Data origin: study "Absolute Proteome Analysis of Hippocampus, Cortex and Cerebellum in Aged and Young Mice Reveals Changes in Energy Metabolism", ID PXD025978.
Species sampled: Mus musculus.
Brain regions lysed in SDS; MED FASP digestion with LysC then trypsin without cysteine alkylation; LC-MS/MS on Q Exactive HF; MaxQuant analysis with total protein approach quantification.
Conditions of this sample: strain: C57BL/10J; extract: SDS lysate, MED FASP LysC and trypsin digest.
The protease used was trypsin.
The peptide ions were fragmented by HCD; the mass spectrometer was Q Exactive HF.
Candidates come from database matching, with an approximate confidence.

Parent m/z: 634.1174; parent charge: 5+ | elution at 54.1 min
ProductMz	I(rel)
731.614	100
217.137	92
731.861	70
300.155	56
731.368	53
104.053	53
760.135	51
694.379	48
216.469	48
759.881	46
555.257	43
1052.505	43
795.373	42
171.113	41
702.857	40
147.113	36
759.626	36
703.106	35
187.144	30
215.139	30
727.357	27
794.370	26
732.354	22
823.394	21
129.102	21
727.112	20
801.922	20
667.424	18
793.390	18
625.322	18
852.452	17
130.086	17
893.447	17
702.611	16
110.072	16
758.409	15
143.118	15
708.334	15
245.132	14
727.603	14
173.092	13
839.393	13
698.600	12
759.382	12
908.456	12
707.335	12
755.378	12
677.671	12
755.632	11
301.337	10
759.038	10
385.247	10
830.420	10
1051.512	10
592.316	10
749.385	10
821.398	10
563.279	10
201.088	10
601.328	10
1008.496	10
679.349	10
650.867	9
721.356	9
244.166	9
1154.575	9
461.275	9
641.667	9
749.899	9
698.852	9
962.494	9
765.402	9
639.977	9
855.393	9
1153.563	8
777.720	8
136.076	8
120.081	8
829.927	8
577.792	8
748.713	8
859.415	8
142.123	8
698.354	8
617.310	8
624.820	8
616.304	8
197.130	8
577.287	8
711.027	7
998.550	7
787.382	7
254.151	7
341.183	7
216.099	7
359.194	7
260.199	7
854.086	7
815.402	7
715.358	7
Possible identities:
1. MIDERQQELTHQEHRVMLVNSMNTVK 90%
Molecular formula: C131H220N42O43S3 | Theoretical neutral mass: 3165.5482 Da | Error: +0.8 ppm | Share of listed intensity explained: 20% | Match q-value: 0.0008 | Protein: Vinculin (Vcl, Q64727) | Protein positions: 174-199 | Protein's organism: Mus musculus | Order taken from the database: M1-I2, D3-T10, E13-V16, N23-V25
What each peak is:
- 104.053: imm. M
- 110.072: imm. H
- 129.102: y1-H2O+
- 130.086: y1-NH3+
- 147.113: y1+
- 217.137: a2+
- 245.132: b2+
- 461.275: y4+
- 563.279: b9-H2O++
- 592.316: y5+
- 641.667: y16+++
- 677.671: b16+++
- 679.349: y6+
- 721.356: b17+++
- 755.378: b12++
- 759.038: b18+++
- 793.390: y7+
- 893.447: y15++